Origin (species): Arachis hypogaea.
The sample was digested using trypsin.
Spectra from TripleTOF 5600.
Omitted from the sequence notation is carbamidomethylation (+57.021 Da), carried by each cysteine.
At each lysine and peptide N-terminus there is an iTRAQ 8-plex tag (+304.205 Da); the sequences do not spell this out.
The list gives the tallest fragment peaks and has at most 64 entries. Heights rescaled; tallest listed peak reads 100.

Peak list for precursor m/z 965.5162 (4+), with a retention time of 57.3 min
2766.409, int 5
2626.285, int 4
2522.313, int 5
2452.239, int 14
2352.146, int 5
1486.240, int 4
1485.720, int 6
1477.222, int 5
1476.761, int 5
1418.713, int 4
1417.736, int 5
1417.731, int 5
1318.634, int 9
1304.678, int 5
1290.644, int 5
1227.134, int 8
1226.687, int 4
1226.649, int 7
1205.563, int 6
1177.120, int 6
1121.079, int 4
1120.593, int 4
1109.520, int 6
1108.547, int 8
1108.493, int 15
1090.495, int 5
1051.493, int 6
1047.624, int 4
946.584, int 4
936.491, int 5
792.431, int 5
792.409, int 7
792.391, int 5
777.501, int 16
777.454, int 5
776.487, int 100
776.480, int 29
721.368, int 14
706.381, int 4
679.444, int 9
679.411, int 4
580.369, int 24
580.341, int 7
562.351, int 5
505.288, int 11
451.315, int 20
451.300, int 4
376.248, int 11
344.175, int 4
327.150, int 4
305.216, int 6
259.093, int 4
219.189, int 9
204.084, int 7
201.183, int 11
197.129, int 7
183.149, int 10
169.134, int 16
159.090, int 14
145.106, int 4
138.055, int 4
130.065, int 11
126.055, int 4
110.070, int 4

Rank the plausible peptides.
- AESEAGDSGPIVTEVDIQHIVSSWTGIPVEK: confident, 99%

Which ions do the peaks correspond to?
y(1): 451.32
y(2): 580.37
y(4): 776.48
y(6): 946.58
y(7): 1047.62
b(1): 376.25
b(2): 505.29
b(4): 721.37
b(5): 792.41
b(8): 1051.49
b(9): 1108.49
b(10): 1205.56
b(11): 1318.63
b(12): 1417.73
b(21): 2452.24
b(21)^2+: 1226.65
b(23): 2626.29
b(26)^2+: 1485.72
y(2)-H2O: 562.35
b(9)-H2O: 1090.50
b(23)-H2O^2+: 1304.68
b(26)-NH3^2+: 1477.22
a(11): 1290.64
int PV-CO: 169.13
int PV: 197.13
imm. H: 110.07
imm. W: 159.09

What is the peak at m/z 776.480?
The ion y(4) gives the peak at m/z 776.480; it corresponds to the last 4 residues (PVEK), charge 1+.

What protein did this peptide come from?
Clp R domain-containing protein (Ahy_A08g041178, A0A445C1V2), residues 593 to 623.

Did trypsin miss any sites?
None were missed.